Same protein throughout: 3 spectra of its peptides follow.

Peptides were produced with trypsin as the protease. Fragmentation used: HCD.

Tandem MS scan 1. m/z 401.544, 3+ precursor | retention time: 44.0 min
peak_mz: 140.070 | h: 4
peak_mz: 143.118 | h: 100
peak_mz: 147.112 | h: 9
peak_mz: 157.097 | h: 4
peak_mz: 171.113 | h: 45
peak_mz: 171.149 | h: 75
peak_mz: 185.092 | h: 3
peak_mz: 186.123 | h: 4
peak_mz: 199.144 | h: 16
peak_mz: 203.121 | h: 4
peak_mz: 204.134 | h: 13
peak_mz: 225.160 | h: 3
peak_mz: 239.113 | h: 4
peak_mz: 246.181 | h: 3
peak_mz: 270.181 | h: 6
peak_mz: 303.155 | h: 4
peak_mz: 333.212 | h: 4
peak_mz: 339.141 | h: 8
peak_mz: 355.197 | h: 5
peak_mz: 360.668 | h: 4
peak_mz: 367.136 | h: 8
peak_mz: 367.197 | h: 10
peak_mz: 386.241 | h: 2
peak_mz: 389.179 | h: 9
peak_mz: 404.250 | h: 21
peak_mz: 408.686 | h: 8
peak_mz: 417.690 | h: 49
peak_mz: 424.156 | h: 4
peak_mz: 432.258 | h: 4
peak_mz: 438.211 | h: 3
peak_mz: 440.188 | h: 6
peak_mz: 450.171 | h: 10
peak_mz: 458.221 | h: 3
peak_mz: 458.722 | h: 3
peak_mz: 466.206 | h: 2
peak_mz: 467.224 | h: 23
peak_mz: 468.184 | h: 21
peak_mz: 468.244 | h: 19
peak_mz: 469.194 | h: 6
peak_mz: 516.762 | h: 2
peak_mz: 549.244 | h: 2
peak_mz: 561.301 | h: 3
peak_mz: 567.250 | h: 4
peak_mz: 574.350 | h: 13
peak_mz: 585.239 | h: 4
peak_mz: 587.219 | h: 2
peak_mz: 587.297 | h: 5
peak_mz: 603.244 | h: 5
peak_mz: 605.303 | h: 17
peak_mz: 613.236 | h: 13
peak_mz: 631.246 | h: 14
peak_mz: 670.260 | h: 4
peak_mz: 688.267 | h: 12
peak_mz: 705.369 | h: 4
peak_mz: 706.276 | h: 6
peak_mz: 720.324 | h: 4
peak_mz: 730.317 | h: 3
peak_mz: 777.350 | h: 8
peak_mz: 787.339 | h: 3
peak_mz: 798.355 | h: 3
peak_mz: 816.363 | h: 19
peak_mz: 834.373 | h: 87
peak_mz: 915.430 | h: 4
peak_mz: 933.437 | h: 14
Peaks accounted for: y1 (147.11), y2 (204.13), y3 (367.20), y4 (468.24), y5 (605.30), y5 2+ (303.16), y6 (720.32), y6 2+ (360.67), y7 (777.35), y7 2+ (389.18), y8 (834.37), y8 2+ (417.69), y9 (933.44), y9 2+ (467.22), y10 2+ (516.76), b2 (171.11), b3 (270.18), y2-H2O (186.12), y5-H2O (587.30), y8-H2O (816.36), y8-H2O 2+ (408.69), y9-H2O (915.43), y9-H2O 2+ (458.22), a2 (143.12), internal-VG (157.10), internal-VV-CO (171.15), internal-VV (199.14), internal-HT (239.11), internal-GGDH (367.14), y9-H2O 2+ iso1 (458.72)
Putative peptide: AVVVGGDHTYGK, 99%

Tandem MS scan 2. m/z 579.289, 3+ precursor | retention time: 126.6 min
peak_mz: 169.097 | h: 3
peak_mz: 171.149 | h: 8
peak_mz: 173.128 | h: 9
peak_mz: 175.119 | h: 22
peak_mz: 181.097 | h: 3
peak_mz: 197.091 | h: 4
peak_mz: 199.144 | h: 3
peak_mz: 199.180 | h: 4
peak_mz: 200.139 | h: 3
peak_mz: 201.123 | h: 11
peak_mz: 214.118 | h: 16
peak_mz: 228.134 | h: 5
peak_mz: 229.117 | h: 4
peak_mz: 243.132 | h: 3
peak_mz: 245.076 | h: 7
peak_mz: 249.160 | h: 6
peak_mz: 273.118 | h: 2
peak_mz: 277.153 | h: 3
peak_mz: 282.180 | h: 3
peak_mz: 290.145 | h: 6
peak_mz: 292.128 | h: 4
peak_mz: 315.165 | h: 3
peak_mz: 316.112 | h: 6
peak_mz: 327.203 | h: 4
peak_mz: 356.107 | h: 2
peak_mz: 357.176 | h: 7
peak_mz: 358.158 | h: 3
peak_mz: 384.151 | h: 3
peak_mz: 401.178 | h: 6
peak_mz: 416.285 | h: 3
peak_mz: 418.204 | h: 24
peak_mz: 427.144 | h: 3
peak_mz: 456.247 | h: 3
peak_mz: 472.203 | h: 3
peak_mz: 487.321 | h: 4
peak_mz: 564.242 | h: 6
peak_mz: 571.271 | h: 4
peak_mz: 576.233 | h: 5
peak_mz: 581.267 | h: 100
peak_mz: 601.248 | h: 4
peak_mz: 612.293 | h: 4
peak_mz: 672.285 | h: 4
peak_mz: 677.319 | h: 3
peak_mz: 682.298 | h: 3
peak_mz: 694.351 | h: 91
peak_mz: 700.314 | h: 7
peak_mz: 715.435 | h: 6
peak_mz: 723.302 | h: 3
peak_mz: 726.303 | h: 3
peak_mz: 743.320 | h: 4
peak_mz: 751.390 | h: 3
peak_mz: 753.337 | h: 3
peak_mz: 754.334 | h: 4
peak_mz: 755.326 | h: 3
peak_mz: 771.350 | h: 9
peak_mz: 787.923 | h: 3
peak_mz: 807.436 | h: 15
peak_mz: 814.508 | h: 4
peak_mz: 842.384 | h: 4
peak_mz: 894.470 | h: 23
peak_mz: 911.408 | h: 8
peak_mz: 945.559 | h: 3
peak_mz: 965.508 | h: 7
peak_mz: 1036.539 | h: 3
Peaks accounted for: y1 (175.12), y2 (290.15), y3 (418.20), y4 (581.27), y5 (694.35), y6 (807.44), y7 (894.47), y8 (965.51), y9 (1036.54), b2 (214.12), b3 (327.20), b4 (456.25), b5 (571.27), b6 (700.31), b7 (771.35), b8 (842.38), y2-NH3 (273.12), y3-NH3 (401.18), y4-NH3 (564.24), y5-NH3 (677.32), b2-NH3 (197.09), b6-H2O (682.30), b7-H2O (753.34), b9-H2O (911.41), internal-SI-CO (173.13), internal-NL-CO (200.14), internal-SI (201.12), internal-NL (228.13), internal-LE (243.13), internal-ED (245.08), internal-IY-CO (249.16), internal-IY (277.15), internal-YQ (292.13), internal-DEA (316.11), internal-NLE (357.18), internal-LED (358.16), internal-NLED (472.20)
Putative peptide: VNLEDEAASIIYQDR, 99%

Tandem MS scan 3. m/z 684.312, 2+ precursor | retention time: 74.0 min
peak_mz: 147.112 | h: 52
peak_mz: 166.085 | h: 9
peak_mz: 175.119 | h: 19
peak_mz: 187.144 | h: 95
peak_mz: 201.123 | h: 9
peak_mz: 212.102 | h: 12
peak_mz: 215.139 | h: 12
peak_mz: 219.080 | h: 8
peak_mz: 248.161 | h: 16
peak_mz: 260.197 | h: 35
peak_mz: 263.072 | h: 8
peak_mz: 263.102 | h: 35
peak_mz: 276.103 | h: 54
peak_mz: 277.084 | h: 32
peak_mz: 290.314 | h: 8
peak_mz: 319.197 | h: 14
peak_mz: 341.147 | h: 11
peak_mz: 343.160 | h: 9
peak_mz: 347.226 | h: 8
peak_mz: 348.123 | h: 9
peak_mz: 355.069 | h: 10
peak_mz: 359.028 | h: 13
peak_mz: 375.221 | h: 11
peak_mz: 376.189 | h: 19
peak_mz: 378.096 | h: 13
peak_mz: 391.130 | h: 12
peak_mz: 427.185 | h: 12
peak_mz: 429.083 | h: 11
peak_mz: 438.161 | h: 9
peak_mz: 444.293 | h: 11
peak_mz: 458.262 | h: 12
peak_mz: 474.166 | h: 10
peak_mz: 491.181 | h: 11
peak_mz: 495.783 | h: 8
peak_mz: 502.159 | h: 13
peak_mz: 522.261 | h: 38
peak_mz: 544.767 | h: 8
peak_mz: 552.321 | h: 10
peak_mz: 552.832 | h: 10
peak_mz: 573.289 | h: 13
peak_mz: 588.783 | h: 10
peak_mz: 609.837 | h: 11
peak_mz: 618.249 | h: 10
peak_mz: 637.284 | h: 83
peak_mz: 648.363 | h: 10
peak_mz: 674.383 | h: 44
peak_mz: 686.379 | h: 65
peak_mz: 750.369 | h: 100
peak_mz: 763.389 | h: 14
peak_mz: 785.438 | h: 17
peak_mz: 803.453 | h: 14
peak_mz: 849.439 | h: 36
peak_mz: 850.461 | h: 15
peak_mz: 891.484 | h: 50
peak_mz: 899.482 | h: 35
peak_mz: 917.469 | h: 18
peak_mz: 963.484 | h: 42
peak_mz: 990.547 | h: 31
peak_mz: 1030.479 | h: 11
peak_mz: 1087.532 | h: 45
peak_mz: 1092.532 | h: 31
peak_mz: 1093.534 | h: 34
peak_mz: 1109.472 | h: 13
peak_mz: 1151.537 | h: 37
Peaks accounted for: y1 (147.11), y2 (260.20), y3 (375.22), y4 (522.26), y5 (637.28), y6 (750.37), y7 (849.44), y8 (963.48), y9 (1092.53), b3 (276.10), b6 (618.25), y4-CH4SO (458.26), y5-CH4SO (573.29), y7-CH4SO (785.44), y8-CH4SO (899.48), b3-CH4SO (212.10), b4-CH4SO (341.15), b5-NH3 (502.16), internal-ENV (343.16), internal-AM(ox)E (348.12), internal-DM(ox)D (378.10), internal-M(ox)EN (391.13), internal-IDM(ox)D (491.18), y9 iso1 (1093.53)
Putative peptide: GAM(ox)ENVIDM(ox)DLK, 99%
Likely interfering peptide: FDIVKDEVTATK, 2+, precursor 683.37. Ions: y2 (248.16), b2 (263.10), y3 (319.20), b3 (376.19), y8 (891.48), y9 (990.55)

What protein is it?
Tail-specific protease (B9G79_13740, A0A1Z3NAS6, Bdellovibrio bacteriovorus).

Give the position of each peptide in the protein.
GAMENVIDMDLK (281-292), VNLEDEAASIIYQDR (330-344), AVVVGGDHTYGK (472-483).

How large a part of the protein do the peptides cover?
39/673 residues (6%).